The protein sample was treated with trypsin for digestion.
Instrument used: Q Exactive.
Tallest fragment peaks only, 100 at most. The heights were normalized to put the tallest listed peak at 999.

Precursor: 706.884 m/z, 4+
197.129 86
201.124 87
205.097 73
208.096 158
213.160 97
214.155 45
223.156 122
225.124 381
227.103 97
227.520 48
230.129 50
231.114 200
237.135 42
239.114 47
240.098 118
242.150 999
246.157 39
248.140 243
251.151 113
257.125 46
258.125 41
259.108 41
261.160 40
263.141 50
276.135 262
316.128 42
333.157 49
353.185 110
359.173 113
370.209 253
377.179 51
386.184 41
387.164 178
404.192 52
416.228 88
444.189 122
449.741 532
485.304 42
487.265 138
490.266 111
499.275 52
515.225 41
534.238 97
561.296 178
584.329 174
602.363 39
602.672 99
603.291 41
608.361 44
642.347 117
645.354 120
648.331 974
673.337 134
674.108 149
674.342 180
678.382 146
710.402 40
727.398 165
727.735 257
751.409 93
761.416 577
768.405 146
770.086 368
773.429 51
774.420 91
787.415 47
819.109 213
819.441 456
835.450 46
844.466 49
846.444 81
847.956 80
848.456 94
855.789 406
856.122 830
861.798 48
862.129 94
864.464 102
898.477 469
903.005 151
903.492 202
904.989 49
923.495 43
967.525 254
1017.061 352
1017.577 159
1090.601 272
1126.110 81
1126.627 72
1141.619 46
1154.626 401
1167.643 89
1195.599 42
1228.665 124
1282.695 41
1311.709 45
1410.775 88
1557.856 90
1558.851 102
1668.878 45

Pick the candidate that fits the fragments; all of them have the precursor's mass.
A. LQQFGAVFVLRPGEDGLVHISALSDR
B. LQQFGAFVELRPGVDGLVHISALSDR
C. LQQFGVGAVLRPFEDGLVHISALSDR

B, i.e. LQQFGAFVELRPGVDGLVHISALSDR.

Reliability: 99%
Annotation: y3 (377.179), y4 (490.266), y5 (561.296), y6 (648.331), y7 (761.416), y8 (898.477), y8^2 (449.741), y9^2 (499.275), y11 (1167.643), y11^2 (584.329), y15^2 (768.405), y17^2 (903.005), y18^2 (967.525), y19^2 (1017.061), y19^3 (678.382), y20^2 (1090.601), y20^3 (727.398), y21^2 (1126.110), y22^2 (1154.626), y22^3 (770.086), y23^3 (819.109), y24^3 (861.798), b2 (242.150), b3 (370.209), b11^2 (645.354), b2-NH3 (225.124), b3-NH3 (353.185), a2 (214.155), internal IS (201.124), internal FG (205.097), internal LV (213.160), internal HI-CO (223.156), internal VH (237.135), internal QF-CO (248.140), internal HI (251.151), internal QQ (257.125), internal QF (276.135), internal QFG (333.157), internal QQF (404.192), y20^3+i (727.735), y23^3+i (819.441), y24^3+i (862.129)